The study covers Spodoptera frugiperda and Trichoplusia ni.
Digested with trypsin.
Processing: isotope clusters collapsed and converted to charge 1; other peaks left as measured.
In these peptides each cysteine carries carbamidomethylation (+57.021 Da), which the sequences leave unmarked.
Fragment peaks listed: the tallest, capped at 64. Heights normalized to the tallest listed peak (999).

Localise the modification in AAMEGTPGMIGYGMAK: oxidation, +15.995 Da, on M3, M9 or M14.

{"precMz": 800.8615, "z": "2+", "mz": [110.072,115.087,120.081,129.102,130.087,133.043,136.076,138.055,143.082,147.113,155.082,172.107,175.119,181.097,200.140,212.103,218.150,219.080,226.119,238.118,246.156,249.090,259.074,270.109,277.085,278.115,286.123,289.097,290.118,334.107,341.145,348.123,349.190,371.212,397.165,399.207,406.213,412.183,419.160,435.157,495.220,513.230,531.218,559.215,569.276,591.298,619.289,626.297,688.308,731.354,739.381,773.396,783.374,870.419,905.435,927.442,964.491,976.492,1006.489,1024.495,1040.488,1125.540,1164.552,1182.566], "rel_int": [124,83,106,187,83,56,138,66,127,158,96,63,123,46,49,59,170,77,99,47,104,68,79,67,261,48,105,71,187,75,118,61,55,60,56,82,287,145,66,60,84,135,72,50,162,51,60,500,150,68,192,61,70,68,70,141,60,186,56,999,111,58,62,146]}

The site is M3, and the peptide is written AAM(+15.99)EGTPGMIGYGMAK. Putting the modification on M3 matches b3 at 290.118, y10 at 1024.495 and y12 at 1182.566; putting it on M9 does not. ion(s): y4 at 406.213, y6 at 626.297 and y10 at 1024.495 | fits: M3 | does not fit: M14.

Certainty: 99%
Fragment assignments:
* 1024.495 = y10
* 626.297 = y6
* 406.213 = y4
* 277.085 = int. M(+15.99)E
* 739.381 = y7
* 290.118 = b3
* 129.102 = y1-H2O
* 218.150 = y2
* 569.276 = y5
* 147.113 = y1
* 1182.566 = y12
* 412.183 = b5-CH4SO
* 927.442 = y9
* 136.076 = Y immonium
* 513.230 = b6-CH4SO
* 143.082 = b2
* 286.123 = int. PGM
* 226.119 = b3-CH4SO
* 155.082 = int. PG
* 115.087 = a2
* 130.087 = y1-NH3
* 399.207 = int. PGMI
* 259.074 = int. M(+15.99)E-H2O
* 219.080 = int. AM(+15.99)
* 334.107 = int. M(+15.99)EG
* 870.419 = y8
* 249.090 = int. M(+15.99)E-CO
* 419.160 = b4
* 1164.552 = y12-H2O
* 348.123 = int. AM(+15.99)E
* 435.157 = int. M(+15.99)EGT
* 619.289 = int. PGMIGY
* 1125.540 = y11
* 349.190 = y3
* 559.215 = b6-H2O
* 200.140 = y2-H2O
* 278.115 = int. GYG